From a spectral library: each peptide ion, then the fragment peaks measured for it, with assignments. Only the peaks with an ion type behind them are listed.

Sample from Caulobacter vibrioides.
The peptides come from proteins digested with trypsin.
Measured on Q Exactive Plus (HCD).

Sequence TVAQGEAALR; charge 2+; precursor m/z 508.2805
72.08	140	imm(V)
74.06	26	a(1)
84.04	36	imm(E-18)
86.10	142	imm(L/I)
101.07	124	imm(Q)
173.13	999	a(2)
175.12	184	y(1)
200.10	67	int(AQ)
201.12	424	b(2)
288.20	26	y(2)
359.24	21	y(3)
363.70	21	y(7)-18(2+)
430.28	73	y(4)
616.34	329	y(6)
727.38	60	y(7)-17
744.40	132	y(7)
815.44	510	y(8)
Estimated probability: 0.99

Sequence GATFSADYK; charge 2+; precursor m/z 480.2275
74.06	673	imm(T)
84.08	329	imm(K-17)
101.07	782	a(2)
101.11	43	imm(K)
120.08	448	imm(F)
129.07	471	b(2)
129.10	673	y(1)-18
130.09	195	y(1)-17
131.08	71	int(SA-28)
136.08	448	imm(Y)
147.11	525	y(1)
159.08	60	int(SA)
173.09	45	int(AT)
202.12	44	a(3)
212.10	166	b(3)-18
221.13	892	int(TF-28)
230.11	232	b(3)
231.11	109	int(TF-18)
235.11	74	int(FS)
249.12	189	int(TF)
274.10	217	int(SAD)
292.17	70	y(2)-18
310.18	999	y(2)
407.19	91	y(3)-18
421.17	70	int(FSAD)
425.20	147	y(3)
442.71	48	y(8)-18(2+)
496.24	136	y(4)
583.27	764	y(5)
632.27	48	b(7)-18
730.34	318	y(6)
831.39	175	y(7)
Estimated probability: 0.99

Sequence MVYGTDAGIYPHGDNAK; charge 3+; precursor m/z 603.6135
129.10	82	y(1)-18
130.09	27	y(1)-17
136.08	492	imm(Y)
141.07	25	int(GT-18)
147.11	42	y(1)
159.08	38	int(GT)
193.10	27	int(YG-28)
199.07	22	int(TD-18)
203.12	999	a(2)
217.08	25	int(TD)
218.15	25	y(2)
221.09	106	int(YG)
231.12	272	b(2)
235.12	29	int(PH)
242.15	37	int(AGI)
244.09	52	int(DAG)
256.09	51	int(GTD-18)
274.10	52	int(GTD)
321.15	64	y(6)(2+)
322.14	40	int(YGT)
332.19	51	y(3)
345.14	52	int(GTDA)
357.18	32	int(DAGI)
369.68	50	y(7)(2+)
407.16	27	int(PHGD)
437.17	45	int(YGTD)
504.24	130	y(5)
536.26	26	y(10)(2+)
571.78	40	y(11)(2+)
592.25	40	int(PHGDNA)
641.30	131	y(6)
708.33	29	y(14)(2+)
720.34	53	y(7)-18
738.35	448	y(7)
883.40	35	y(8)-18
901.41	222	y(8)
1014.50	42	y(9)
1071.52	134	y(10)
1142.56	66	y(11)
Estimated probability: 0.99